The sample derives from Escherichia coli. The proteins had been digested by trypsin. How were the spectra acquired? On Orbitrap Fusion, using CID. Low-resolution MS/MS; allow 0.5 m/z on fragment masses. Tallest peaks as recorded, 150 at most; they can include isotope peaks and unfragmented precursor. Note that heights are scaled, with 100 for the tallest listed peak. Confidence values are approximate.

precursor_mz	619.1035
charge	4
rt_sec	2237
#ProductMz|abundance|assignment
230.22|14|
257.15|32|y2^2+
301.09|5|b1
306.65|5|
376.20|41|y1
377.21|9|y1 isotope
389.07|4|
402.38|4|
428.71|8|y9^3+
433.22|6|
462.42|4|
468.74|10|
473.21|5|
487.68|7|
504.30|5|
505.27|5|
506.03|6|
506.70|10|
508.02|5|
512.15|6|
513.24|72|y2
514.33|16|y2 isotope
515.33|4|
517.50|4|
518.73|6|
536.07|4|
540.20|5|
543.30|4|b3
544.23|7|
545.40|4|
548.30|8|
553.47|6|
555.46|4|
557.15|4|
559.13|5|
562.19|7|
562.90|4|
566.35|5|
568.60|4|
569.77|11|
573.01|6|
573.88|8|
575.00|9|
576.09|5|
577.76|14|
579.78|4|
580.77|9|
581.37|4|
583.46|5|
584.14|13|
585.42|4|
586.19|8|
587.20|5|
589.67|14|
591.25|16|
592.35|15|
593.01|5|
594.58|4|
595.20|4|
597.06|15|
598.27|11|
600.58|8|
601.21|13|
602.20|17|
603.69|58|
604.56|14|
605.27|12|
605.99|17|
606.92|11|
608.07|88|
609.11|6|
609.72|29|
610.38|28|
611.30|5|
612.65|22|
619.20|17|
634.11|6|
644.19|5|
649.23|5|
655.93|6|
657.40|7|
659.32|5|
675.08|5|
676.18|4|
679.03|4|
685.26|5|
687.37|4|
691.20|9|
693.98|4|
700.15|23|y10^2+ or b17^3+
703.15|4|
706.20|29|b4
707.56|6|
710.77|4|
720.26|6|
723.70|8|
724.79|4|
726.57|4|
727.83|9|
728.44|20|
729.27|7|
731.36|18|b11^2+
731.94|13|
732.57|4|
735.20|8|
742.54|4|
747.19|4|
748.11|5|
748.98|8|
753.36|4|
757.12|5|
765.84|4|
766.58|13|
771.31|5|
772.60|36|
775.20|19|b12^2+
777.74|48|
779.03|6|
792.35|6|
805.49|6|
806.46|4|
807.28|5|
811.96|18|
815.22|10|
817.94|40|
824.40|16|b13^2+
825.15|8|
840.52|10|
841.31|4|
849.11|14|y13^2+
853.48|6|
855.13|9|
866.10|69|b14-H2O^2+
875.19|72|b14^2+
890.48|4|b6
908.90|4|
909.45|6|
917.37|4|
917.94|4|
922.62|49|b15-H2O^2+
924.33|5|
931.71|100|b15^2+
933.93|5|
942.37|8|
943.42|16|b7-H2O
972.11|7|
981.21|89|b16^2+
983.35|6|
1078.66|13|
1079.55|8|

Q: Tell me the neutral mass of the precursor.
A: With 1.00728 as the proton mass, (m/z − 1.00728) × 4 = 2472.385 Da.

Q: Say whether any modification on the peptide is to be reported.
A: Yes, record a TMT 6/10/11-plex tag on the N-terminus and a TMT 6/10/11-plex tag on K18.

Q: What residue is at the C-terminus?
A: Lysine (K).

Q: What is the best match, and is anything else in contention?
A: (tmt)-AIEYAIANDRDSVTLVHK(tmt)
Assignment confidence: firm
Competing matches: n/a

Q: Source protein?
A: Isocitrate dehydrogenase [NADP] (icd, P08200), residues 213 to 230.

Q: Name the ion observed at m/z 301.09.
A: m/z 301.09 is labelled b1, which refers to the first residue (A), charge 1+.

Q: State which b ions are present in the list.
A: b1, b3, b4, b6, b11, b12, b13, b14, b15 and b16.